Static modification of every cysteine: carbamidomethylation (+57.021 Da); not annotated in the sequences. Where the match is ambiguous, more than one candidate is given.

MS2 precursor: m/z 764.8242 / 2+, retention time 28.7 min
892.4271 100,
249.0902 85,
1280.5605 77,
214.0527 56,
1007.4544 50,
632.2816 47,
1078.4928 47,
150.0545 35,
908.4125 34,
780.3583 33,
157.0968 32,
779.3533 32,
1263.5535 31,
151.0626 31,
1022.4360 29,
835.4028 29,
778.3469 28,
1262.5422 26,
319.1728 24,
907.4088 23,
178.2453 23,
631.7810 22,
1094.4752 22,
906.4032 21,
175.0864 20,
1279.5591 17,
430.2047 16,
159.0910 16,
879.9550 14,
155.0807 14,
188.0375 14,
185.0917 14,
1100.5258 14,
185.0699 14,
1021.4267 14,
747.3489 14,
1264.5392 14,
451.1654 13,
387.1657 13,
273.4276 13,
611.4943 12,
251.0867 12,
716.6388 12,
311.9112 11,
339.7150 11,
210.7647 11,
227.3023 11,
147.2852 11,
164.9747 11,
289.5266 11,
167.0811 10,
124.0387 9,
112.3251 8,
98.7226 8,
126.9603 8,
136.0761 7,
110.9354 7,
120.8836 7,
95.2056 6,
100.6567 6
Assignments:
  1280.5605 y10+
  249.0902 b2+
  1262.5422 y10-H2O+
  1263.5535 y10-NH3+
  631.7810 y10-H2O++
  632.2816 y10-NH3++
  185.0917 b2-CH4SO+
  136.0761 immonium Y
Match: TM(ox)GNYVFTYCEK
Confidence: tentative, 60%
Observed mass: 1527.634 Da

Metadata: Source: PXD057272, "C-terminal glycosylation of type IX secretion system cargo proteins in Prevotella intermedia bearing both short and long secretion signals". organism=Prevotella intermedia ATCC 25611 = DSM 20706. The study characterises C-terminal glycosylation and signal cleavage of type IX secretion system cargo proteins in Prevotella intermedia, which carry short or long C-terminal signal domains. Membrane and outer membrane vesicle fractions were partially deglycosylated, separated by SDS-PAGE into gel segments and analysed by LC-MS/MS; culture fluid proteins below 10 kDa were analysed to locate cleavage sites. The sample: strain: ATCC 25611; medium: brain-heart infusion and tryptic soy broth with hemin, vitamin K and cysteine; time: 24 h growth. The proteins underwent trypsin digestion. Mass spectrometer used: Orbitrap Fusion Lumos.